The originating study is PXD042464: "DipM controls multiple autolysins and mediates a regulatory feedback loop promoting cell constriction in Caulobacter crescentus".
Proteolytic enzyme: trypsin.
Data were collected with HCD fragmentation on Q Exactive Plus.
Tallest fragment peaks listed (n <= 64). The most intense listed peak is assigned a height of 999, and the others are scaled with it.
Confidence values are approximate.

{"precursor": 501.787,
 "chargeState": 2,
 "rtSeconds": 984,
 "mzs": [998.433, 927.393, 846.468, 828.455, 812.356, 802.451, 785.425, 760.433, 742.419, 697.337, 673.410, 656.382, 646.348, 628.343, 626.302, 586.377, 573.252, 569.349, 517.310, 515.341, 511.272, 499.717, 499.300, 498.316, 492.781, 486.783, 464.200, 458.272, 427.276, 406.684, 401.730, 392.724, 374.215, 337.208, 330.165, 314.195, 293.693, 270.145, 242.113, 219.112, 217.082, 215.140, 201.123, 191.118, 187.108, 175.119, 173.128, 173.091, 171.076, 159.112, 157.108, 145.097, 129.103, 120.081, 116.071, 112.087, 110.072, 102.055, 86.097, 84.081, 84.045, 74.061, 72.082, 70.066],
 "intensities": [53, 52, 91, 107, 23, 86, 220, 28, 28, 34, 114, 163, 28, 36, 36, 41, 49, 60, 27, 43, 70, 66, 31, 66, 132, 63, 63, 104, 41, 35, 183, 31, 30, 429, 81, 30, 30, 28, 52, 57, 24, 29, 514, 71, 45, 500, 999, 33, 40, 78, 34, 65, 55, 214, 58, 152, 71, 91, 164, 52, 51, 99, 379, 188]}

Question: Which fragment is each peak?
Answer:
mz,ion
84.045,E-H2O immonium
86.097,L/I immonium
102.055,E immonium
112.087,R-NH3 immonium
157.108,y1-H2O
173.128,a2
175.119,y1
201.123,b2
217.082,int(ES)
293.693,y5++
314.195,y2-NH3
330.165,b3
337.208,y6++
392.724,y7-H2O++
401.730,y7++
427.276,y3-NH3
458.272,y8++
492.781,p-H2O++
498.316,y4-NH3
515.341,y4
569.349,y5-NH3
586.377,y5
656.382,y6-NH3
673.410,y6
785.425,y7-NH3
802.451,y7
828.455,b8

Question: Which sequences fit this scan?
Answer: SLESAALRR
Assignment confidence: confident, 99%
Close rivals: none close

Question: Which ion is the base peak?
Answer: That peak, m/z 173.128, is a2: the first 2 residues (SL), charge 1+, minus CO.